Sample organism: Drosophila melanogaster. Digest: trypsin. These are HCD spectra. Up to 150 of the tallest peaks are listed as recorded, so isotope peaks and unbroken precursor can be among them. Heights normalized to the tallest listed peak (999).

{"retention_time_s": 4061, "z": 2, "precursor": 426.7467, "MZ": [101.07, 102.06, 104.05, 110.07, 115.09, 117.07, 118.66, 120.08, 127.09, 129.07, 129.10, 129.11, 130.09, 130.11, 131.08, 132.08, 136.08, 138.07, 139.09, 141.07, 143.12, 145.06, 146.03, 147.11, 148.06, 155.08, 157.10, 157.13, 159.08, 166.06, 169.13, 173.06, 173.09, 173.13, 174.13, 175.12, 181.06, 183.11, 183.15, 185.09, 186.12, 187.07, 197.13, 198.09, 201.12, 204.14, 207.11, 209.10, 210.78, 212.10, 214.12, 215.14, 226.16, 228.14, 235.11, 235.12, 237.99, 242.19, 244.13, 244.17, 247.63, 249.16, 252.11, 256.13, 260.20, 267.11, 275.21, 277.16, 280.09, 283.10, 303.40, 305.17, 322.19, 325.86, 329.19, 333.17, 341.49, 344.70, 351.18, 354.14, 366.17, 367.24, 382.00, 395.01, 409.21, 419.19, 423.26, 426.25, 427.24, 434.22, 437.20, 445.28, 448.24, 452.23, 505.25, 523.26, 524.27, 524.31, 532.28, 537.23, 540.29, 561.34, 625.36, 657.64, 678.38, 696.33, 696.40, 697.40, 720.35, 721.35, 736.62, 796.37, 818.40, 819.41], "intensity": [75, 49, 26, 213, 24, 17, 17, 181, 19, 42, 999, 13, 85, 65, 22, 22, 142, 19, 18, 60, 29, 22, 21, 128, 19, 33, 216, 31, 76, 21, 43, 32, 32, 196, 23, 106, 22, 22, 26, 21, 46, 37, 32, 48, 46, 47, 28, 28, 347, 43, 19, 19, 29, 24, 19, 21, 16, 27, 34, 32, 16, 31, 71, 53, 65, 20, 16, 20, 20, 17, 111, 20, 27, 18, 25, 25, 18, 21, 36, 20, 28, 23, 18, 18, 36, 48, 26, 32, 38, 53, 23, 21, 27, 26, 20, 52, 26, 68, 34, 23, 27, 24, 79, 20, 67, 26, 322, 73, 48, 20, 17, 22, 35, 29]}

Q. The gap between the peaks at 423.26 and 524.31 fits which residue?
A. Gap of 101.05 observed, consistent with residue mass 101.05 for threonine (T).

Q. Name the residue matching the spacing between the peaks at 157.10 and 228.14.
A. The gap amounts to 71.04; the matching residue is alanine (A) at residue mass 71.04.

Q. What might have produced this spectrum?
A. GVATTYLK (0.99)

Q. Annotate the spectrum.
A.
a2+	129.10
y1-NH3+	130.09
a2+ M+1	130.11
Y immonium	136.08
b2-H2O+	139.09
y1+	147.11
b2+	157.10
b3+	228.14
y2-H2O+	242.19
y2+	260.20
int TTY	366.17
y3+	423.26
int ATTY	437.20
y4+	524.31
y5+	625.36
y6-H2O+	678.38
y6+	696.40
y6+ M+1	697.40

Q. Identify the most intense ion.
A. At m/z 129.10: a2+, corresponding to the first 2 residues (GV), charge 1+, minus CO.

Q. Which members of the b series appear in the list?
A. b2 and b3.